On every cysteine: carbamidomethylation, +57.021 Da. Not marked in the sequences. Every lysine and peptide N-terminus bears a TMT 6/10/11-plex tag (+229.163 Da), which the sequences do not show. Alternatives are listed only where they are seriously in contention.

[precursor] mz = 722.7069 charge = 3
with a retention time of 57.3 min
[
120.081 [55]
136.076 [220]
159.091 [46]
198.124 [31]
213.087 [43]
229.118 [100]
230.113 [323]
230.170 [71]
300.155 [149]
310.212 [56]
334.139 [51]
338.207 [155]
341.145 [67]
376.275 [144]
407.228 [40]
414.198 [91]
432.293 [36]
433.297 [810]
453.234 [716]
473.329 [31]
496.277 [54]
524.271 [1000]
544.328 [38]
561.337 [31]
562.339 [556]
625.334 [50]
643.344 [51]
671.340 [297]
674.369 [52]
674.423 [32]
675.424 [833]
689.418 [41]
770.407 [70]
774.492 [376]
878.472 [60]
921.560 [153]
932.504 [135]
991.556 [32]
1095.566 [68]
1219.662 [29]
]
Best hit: FQLAGADYLLSTGWPSPN (75%)
Assignments:
y2: 230.11
y4: 414.20
b4: 689.42
b7: 932.50
b8: 1095.57
y2-NH3: 213.09
immonium F: 120.08
immonium Y: 136.08
immonium W: 159.09
tag ion: 230.17

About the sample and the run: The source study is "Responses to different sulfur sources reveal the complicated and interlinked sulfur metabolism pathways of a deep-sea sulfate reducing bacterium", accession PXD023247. Sample source (organism): Oceanidesulfovibrio marinus. The sample: run type: fraction series; strain: CS1; material: cells. The sample was digested using trypsin. Fragmentation was carried out by HCD, with Q Exactive Plus as the instrument.